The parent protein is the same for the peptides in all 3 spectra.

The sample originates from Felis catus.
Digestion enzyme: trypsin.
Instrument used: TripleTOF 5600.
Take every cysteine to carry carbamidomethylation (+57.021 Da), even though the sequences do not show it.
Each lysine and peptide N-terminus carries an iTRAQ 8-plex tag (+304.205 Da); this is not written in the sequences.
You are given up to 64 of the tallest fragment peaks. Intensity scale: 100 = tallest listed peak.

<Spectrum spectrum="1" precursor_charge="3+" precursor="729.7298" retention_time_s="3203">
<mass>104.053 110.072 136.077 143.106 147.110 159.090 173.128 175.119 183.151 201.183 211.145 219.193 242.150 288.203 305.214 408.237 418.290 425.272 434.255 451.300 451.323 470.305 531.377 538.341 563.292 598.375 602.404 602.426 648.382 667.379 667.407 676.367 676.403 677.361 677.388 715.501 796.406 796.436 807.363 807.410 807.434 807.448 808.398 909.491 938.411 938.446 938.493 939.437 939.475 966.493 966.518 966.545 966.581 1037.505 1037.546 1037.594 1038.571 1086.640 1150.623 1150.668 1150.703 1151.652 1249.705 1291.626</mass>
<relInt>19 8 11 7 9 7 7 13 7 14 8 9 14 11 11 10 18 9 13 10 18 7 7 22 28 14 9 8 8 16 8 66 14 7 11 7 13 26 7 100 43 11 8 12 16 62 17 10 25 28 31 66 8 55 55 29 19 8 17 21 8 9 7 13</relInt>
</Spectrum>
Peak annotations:
y1 +R: 175.12
y2 +I: 288.20
y4 +LH: 538.34
y5 +E: 667.38
y6 +E: 796.44
y8 +GL: 966.55
y9 +A: 1037.59
y10 +L: 1150.67
y11 +V: 1249.71
b1 +E: 434.26
b2 +E: 563.29
b4 +LM: 807.43
b5 +M: 938.45
b6 +V: 1037.55
b7 +L: 1150.62
y3-NH3: 408.24
a3: 648.38
int LAG: 242.15
imm M: 104.05
imm H: 110.07
tag ion: 305.21
Ranking:
1) EELMMVLAGLEELHIR	near certain

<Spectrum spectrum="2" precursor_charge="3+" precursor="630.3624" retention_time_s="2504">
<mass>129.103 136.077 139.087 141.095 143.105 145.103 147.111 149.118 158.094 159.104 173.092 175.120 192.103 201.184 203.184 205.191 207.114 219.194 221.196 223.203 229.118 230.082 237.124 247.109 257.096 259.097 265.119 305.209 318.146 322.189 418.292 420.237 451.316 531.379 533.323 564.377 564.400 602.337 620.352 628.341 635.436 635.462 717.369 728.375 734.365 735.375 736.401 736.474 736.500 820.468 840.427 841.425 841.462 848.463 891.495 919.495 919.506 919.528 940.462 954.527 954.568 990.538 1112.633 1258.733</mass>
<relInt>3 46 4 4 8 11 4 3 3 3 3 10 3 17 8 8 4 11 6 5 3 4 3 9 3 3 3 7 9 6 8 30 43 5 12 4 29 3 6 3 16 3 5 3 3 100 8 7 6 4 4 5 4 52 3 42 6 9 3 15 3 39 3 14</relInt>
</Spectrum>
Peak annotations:
y1 +K: 451.32
y2 +L: 564.40
y3 +A: 635.44
b1 +D: 420.24
b2 +L: 533.32
b3 +S: 620.35
b4 +D: 735.38
b5 +L: 848.46
b6 +A: 919.51
b7 +A: 990.54
b3-H2O: 602.34
b4-H2O: 717.37
a5: 820.47
int TA: 173.09
int DL: 229.12
int YT-CO: 237.12
int YT-H2O: 247.11
int YT: 265.12
imm Y: 136.08
tag ion: 305.21
Ranking:
1) DLSDLAAYTALK	near certain

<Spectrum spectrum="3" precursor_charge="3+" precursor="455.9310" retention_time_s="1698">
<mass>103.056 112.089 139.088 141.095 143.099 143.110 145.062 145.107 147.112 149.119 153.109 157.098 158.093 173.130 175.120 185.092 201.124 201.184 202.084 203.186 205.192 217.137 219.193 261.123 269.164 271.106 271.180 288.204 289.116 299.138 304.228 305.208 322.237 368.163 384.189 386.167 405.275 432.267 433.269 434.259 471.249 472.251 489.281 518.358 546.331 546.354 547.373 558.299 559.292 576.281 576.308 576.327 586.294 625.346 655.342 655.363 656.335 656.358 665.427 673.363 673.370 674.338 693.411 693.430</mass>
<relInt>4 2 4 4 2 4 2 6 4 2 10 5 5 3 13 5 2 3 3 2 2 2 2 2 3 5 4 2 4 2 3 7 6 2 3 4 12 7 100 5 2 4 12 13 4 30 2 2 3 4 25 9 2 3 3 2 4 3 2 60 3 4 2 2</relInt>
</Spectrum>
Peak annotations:
y1 +R: 175.12
y2 +I: 288.20
y5 +GGS: 489.28
y6 +S: 576.31
y7 +P: 673.36
b1 +Q: 433.27
b2 +L: 546.35
b3 +F: 693.43
y1-NH3: 158.09
y2-NH3: 271.18
y5-NH3: 472.25
y6-H2O: 558.30
y6-NH3: 559.29
y7-H2O: 655.34
y7-NH3: 656.34
a1: 405.28
a2: 518.36
a3: 665.43
int SG: 145.06
int PS-CO: 157.10
int SI-CO: 173.13
int PS: 185.09
int SI: 201.12
int SGG: 202.08
int SGGS: 289.12
int PSGG: 299.14
int PSGGS: 386.17
Ranking:
1) QLFPSGGSIR	near certain

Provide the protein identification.
Laminin subunit alpha 5 (LAMA5, A0ABI7WF80).